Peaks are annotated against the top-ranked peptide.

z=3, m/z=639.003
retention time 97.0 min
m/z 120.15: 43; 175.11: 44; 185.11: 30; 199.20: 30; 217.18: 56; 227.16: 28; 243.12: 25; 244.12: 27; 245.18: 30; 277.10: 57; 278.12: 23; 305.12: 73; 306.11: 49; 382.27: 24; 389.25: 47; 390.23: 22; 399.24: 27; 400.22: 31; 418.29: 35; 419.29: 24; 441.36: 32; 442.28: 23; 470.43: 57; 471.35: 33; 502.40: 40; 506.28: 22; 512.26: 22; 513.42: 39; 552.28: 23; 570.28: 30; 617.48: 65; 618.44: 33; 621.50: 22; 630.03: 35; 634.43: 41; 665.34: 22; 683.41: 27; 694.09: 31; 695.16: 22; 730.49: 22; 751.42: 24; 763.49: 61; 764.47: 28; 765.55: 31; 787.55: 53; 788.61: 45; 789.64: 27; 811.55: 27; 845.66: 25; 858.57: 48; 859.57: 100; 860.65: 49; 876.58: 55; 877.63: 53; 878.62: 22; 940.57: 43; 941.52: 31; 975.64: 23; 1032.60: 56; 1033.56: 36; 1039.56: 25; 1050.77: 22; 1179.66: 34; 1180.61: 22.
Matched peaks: immonium F (120.15), y(1) (175.11), y(6)^2 (382.27), y(4) (506.28), b(5)-H2O (552.28), b(5) (570.28), y(5) (634.43), b(6) (683.41), y(6) (763.49), y(6) isotope (764.47), b(7) (811.55), y(7) (876.58), b(8) (940.57), b(8) isotope (941.52), y(8) (975.64), b(9) (1039.56)
Top candidate: HTTETLQEVLEQALFR - confident, 99%
Molecular formula: C84H135N23O28; Calculated mass: 1913.9847 Da; Intensity explained: 24%; Backbone bonds with an ion: 9 of 15; Protein: ABC1 family protein (TGME49_259115, S8F159); Position in protein: 716-731; Neutral mass: 1913.987 Da; Residues whose order the peaks leave open: H1-T5, A13-F15

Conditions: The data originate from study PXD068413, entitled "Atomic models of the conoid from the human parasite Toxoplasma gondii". This sample is of Toxoplasma gondii origin. The proteins had been digested by trypsin. Instrument | Orbitrap Eclipse. Low-resolution MS/MS; allow 0.5 m/z on fragment masses.